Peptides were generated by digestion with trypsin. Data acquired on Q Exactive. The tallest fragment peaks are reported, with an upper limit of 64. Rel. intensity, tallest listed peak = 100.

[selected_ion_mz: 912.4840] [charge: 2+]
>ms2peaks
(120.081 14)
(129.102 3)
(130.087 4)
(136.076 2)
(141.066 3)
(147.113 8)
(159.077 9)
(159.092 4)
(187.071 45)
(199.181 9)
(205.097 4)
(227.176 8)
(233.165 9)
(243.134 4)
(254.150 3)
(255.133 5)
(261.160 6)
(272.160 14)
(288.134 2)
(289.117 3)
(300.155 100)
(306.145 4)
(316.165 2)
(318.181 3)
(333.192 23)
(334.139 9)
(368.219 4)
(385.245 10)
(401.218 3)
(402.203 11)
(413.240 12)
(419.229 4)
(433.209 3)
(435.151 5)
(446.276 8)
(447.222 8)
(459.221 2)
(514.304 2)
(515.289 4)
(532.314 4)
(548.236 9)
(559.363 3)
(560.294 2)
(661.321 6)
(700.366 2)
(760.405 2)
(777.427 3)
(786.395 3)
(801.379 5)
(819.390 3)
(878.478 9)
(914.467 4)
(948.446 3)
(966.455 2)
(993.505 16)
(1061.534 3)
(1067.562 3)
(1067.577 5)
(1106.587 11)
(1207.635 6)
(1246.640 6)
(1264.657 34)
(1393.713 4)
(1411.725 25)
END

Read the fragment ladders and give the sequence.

Precursor m/z = 912.4840, charge = 2+, neutral mass = 1822.953 Da.

Series: y; read from: C-terminus; start: water plus a proton (19.018):
y1 147.113: +128.095 = K
y2 333.192: +186.079 = W
y3 446.276: +113.084 = L/I
y4 559.363: +113.087 = L/I
y? 777.427: +218.064 = a gap, perhaps A + M(+15.99), or M + S
y? 878.478: +101.051 = T
y? 993.505: +115.027 = D
y? 1106.587: +113.082 = L/I
y? 1207.635: +101.048 = T
y? 1264.657: +57.022 = G
y? 1411.725: +147.068 = F
The whole peptide (MH+) lies 412.24 above the last y ion, matching residues not identified by this step

b ions in order from the N-terminus, measured from a proton (1.007):
b? 187.071: +186.064 = a gap, perhaps W, or A + D, or E + G
b? 300.155: +113.084 = L/I
b? 413.240: +113.085 = L/I

So far the sequence reads <gap 186.064>LLFGTLDT<gap 218.064>LLWK, with masses in place of the unread parts. I and L are not distinguished.

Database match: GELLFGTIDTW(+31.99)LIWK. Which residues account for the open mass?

GE weighs 186.064, for the gap of 186.064.
W(+31.99) weighs 218.069, for the gap of 218.064.
The peptide's calculated mass is 1822.951 Da.

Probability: 90%
Fragment ions:
- 120.081: Imm-F
- 129.102: y1-H2O
- 130.087: y1-NH3
- 147.113: y1
- 159.077: a2
- 159.092: Imm-W
- 187.071: b2
- 199.181: int. LL-CO
- 205.097: int. FG
- 227.176: int. LL
- 233.165: int. LF-CO
- 243.134: int. EL
- 261.160: int. LF
- 272.160: a3
- 288.134: int. FGT-H2O
- 300.155: b3
- 306.145: int. FGT
- 316.165: y2-NH3
- 318.181: int. LFG
- 333.192: y2
- 385.245: a4
- 413.240: b4
- 419.229: int. LFGT
- 433.209: int. TW(+31.99)L
- 435.151: int. DTW(+31.99)
- 446.276: y3
- 548.236: int. IDTW(+31.99)
- 559.363: y4
- 700.366: b7-H2O
- 760.405: y5-NH3
- 777.427: y5
- 878.478: y6
- 993.505: y7
- 1106.587: y8
- 1207.635: y9
- 1246.640: y10-H2O
- 1264.657: y10
- 1393.713: y11-H2O
- 1411.725: y11